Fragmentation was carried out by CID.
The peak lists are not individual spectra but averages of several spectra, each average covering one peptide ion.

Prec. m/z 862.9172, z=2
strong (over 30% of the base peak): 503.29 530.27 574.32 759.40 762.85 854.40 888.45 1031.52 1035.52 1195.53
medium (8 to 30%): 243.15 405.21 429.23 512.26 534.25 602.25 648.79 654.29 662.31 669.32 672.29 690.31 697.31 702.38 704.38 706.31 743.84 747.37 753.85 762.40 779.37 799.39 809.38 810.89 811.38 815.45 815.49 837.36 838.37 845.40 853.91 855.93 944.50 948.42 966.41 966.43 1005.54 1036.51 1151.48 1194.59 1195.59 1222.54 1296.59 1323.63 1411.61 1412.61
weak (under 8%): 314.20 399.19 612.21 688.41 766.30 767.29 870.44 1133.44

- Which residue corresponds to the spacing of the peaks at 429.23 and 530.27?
  The interval measures 101.04 and matches threonine (T), residue mass 101.05.

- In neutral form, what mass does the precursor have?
  1723.820 Da, calculated as (m/z − 1.00728) × 2.

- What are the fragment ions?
  503.29 (y4) | 574.32 (y5) | 702.38 (y6) | 759.40 (y7) | 888.45 (y8) | 1035.52 (y9) | 1195.53 (y10) | 1296.59 (y11) | 648.79 (y11++) | 1411.61 (y12) | 706.31 (y12++) | 762.85 (y13++) | 314.20 (b3) | 429.23 (b4) | 530.27 (b5) | 690.31 (b6) | 837.36 (b7) | 966.43 (b8) | 1151.48 (b10) | 1222.54 (b11) | 870.44 (y8-H2O) | 697.31 (y12-H2O++) | 753.85 (y13-H2O++) | 810.89 (y14-NH3++) | 512.26 (b5-H2O) | 672.29 (b6-H2O) | 948.42 (b8-H2O) | 1133.44 (b10-H2O) | 662.31 (a6) | 809.38 (a7) | 853.91 (precursor-H2O++) | 854.40 (precursor-NH3++) | 1036.51 (y9 M+1) | 1412.61 (y12 M+1)

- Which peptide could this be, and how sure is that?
  1. SILDTC(+57.02)FEGQASQLR, 99%

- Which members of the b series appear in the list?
  b3, b4, b5, b6, b7, b8, b10 and b11.

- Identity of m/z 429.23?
  The ion observed at m/z 429.23 is b4. It represents the first 4 residues (SILD), charge 1+.

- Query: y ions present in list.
  y4, y5, y6, y7, y8, y9, y10, y11, y12 and y13.